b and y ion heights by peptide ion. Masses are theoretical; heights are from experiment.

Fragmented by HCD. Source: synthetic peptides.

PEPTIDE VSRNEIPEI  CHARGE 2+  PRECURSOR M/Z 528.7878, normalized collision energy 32
<pre>
(699.378 999) b_6
(586.294 849) b_5
(358.197 500) y_3
(925.474 220) b_8
(132.102 120) y_1
(261.145 40) y_2
(293.651 30) b_5^2+
(398.719 30) b_7^2+
(343.209 20) b_3
(350.193 20) b_6^2+
(457.252 20) b_4
(957.500 20) y_8
</pre>

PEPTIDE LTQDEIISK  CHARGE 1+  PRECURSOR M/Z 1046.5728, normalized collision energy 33
<pre>
(587.267 999) b_5
(700.351 629) b_6
(458.225 370) b_4
(234.145 340) y_2
(347.229 290) y_3
(460.313 290) y_4
(589.356 240) y_5
(147.113 120) y_1
</pre>

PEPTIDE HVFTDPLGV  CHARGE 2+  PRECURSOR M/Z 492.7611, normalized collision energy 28
<pre>
(600.278 999) b_5
(175.108 629) y_2
(697.330 440) b_6
(810.414 410) b_7
(349.169 250) b_6^2+
(118.086 240) y_1
(867.436 210) b_8
(237.135 180) b_2
(434.222 70) b_8^2+
(385.245 60) y_4
(384.203 50) b_3
(485.251 50) b_4
</pre>

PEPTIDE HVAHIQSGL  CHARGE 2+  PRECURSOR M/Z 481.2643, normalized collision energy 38
<pre>
(445.231 999) b_4
(308.172 460) b_3
(237.135 330) b_2
(558.315 270) b_5
(223.119 250) b_4^2+
(189.123 220) y_2
(132.102 210) y_1
(343.690 210) b_6^2+
(279.661 70) b_5^2+
(387.206 60) b_7^2+
(276.155 50) y_3
(686.373 30) b_6
(404.214 20) y_4
(415.717 20) b_8^2+
(654.357 10) y_6
</pre>

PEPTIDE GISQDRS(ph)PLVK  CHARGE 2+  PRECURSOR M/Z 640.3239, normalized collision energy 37
<pre>
(147.113 999) y_1
(246.181 480) y_2
(171.113 260) b_2
(456.318 250) y_4
(1034.467 180) b_9
(258.145 120) b_3
(824.330 120) b_7
(657.331 100) b_6
(555.271 90) y_9^2+
(779.418 80) y_6
(1133.535 80) b_10
(359.265 30) y_3
</pre>

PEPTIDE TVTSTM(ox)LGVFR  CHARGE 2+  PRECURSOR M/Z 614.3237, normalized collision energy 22
<pre>
(514.266 999) y_9^2+
(1027.524 965) y_9
(201.123 808) b_2
(926.476 247) y_8
(302.171 213) b_3
(478.277 191) y_4
(322.187 180) y_2
(591.361 135) y_5
(839.444 135) y_7
(738.397 112) y_6
(420.226 79) y_7^2+
(175.119 56) y_1
(421.256 56) y_3
(563.800 45) y_10^2+
(750.370 34) b_7
(389.203 22) b_4
(463.742 22) y_8^2+
(637.286 22) b_6
(906.460 22) b_9
(490.251 11) b_5
(807.392 11) b_8
(1053.529 11) b_10
</pre>

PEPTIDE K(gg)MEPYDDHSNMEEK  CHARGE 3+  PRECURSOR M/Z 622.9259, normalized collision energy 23
<pre>
(682.775 999) y_11^2+
(747.296 799) y_12^2+
(796.311 579) b_12^2+
(495.203 450) y_8^2+
(503.228 370) b_3
(276.155 320) y_2
(812.816 320) y_13^2+
(860.833 260) b_13^2+
(374.186 250) b_2
(878.371 250) b_6
(737.313 200) y_6
(437.690 190) y_7^2+
(565.732 120) b_8^2+
(609.248 90) b_9^2+
(147.113 80) y_1
(731.790 80) b_11^2+
(552.717 70) y_9^2+
(650.281 70) y_5
(993.398 70) b_7
(634.248 40) y_10^2+
(874.372 40) y_7
</pre>

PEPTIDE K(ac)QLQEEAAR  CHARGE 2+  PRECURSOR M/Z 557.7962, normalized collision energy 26
<pre>
(816.421 999) y_7
(299.171 739) b_2
(703.337 410) y_6
(575.278 260) y_5
(412.255 210) b_3
(944.480 140) y_8
(446.236 130) y_4
(317.193 100) y_3
(175.119 80) y_1
(246.156 60) y_2
(798.399 30) b_6
(669.357 20) b_5
(472.743 10) y_8^2+
(869.436 10) b_7
</pre>

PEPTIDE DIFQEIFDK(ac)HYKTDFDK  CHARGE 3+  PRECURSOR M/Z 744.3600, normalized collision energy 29
<pre>
(864.417 999) y_13^2+
(1001.981 829) y_15^2+
(799.896 769) y_12^2+
(743.354 659) y_11^2+
(229.118 639) b_2
(928.447 420) y_14^2+
(409.208 270) y_3
(612.306 260) y_9^2+
(916.441 210) y_7
(147.113 180) y_1
(376.187 180) b_3
(669.820 170) y_10^2+
(625.283 160) y_5
(753.378 150) y_6
(1053.500 140) y_8
(262.140 120) y_2
(524.235 110) y_4
(1223.605 110) y_9
(633.288 100) b_5
(1338.632 100) y_10
(1485.701 100) y_11
(504.245 30) b_4
</pre>

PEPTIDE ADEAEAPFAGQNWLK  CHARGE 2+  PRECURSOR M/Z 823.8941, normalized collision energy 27
<pre>
(1060.557 999) y_9
(1131.595 270) y_10
(316.114 220) b_3
(387.151 140) b_4
(516.194 130) b_5
(745.399 130) y_6
(187.071 110) b_2
(587.231 110) b_6
(1260.637 100) y_11
(530.782 80) y_9^2+
(816.436 80) y_7
(963.505 60) y_8
(566.301 50) y_10^2+
(147.113 40) y_1
(260.197 30) y_2
(560.319 30) y_4
(1331.674 30) y_12
(446.276 20) y_3
(902.389 20) b_9
(688.378 10) y_5
(831.352 10) b_8
</pre>

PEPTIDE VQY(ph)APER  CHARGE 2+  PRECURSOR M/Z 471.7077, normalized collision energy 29
<pre>
(715.281 999) y_5
(228.134 210) b_2
(401.214 210) y_3
(472.251 190) y_4
(422.173 170) y_6^2+
(843.340 140) y_6
(175.119 80) y_1
(471.164 70) b_3
(304.162 20) y_2
(542.201 20) b_4
</pre>

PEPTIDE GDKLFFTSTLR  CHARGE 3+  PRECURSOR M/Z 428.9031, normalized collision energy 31
<pre>
(476.283 999) y_4
(577.330 619) y_5
(389.251 420) y_3
(561.303 330) b_5
(175.119 290) y_1
(288.203 220) y_2
(414.235 220) b_4
(708.372 110) b_6
(301.151 80) b_3
(724.399 60) y_6
(173.056 40) b_2
(871.467 10) y_7
</pre>

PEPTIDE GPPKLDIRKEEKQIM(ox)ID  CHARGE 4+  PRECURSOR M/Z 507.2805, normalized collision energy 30
<pre>
(608.340 999) b_6
(593.998 659) b_15^3+
(624.680 490) y_15^3+
(134.045 410) y_1
(155.081 330) b_2
(247.129 270) y_2
(473.594 260) y_11^3+
(631.692 170) b_16^3+
(632.356 160) b_11^2+
(544.986 150) b_14^3+
(823.943 80) y_13^2+
(709.887 50) y_11^2+
(816.975 50) b_14^2+
(394.164 40) y_3
(760.433 40) b_13^2+
(252.134 30) b_3
(361.216 30) b_7^2+
(380.229 30) b_4
(592.329 30) y_14^3+
(696.404 30) b_12^2+
(767.401 30) y_12^2+
(890.493 30) b_15^2+
(439.266 20) b_8^2+
(567.835 20) b_10^2+
(887.990 20) y_14^2+
</pre>